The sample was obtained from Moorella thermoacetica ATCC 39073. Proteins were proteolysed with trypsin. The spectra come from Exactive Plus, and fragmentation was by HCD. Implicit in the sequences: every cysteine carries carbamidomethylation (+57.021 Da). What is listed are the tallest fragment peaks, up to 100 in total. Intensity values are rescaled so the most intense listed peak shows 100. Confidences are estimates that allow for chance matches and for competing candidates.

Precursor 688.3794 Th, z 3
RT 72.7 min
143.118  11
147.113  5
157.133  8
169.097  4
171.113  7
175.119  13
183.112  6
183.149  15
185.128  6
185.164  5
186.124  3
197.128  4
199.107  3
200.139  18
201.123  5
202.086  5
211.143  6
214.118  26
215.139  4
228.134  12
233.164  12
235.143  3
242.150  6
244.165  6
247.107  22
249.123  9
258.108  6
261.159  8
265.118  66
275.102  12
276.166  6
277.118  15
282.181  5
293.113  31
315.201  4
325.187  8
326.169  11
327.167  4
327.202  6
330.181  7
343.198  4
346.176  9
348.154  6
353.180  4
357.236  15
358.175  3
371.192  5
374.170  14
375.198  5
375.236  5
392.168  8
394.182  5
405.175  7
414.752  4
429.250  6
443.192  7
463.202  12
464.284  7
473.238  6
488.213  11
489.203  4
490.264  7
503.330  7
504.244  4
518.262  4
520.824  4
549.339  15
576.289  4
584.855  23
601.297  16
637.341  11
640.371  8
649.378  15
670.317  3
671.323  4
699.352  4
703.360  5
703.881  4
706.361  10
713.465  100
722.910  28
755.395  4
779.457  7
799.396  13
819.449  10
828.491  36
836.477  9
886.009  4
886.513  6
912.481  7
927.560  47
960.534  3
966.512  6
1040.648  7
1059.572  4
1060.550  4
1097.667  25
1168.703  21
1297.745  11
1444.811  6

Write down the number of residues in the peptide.
Residues: 18.

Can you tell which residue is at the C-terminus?
Arginine, i.e. R.

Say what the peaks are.
y6	713.47
a2	265.12
y8	927.56
y7	828.49
b2	293.11
y13^2	722.91
int. VN	214.12
y10	1097.67
y11^2	584.86
y11	1168.70
int. NL-CO	200.14
b5-H2O	601.30
int. PL-CO	183.15
y10^2	549.34
y12^2	649.38
int. FE	277.12
y6^2	357.24
b3-H2O	374.17
y1	175.12
int. NL	228.13
b2-H2O	275.10
int. LF-CO	233.16
int. DPL	326.17
y12	1297.75
b4-H2O	488.21
int. GI-CO	143.12
int. FE-CO	249.12
y15^2	836.48
y12-H2O^2	640.37
int. LF	261.16
y4	503.33
y14^2	779.46
int. FEAG	405.18
y8^2	464.28
int. GI	171.11
y9	1040.65
int. YVNL	490.26
int. AGI	242.15
int. FEA	348.15
int. VNL	327.20
y13	1444.81
int. VT-H2O	183.11
y16^2 M+1	886.51
int. EAG	258.11
y2	276.17
int. PL	211.14
y3	375.24
int. EAGI	371.19
int. VT	201.12
y9^2	520.82
y7^2	414.75
int. NLFE	504.24
y16^2	886.01
b4-NH3	489.20
int. VN-CO	186.12

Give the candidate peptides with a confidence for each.
EYVNLFEAGIVDPLKVTR - 0.99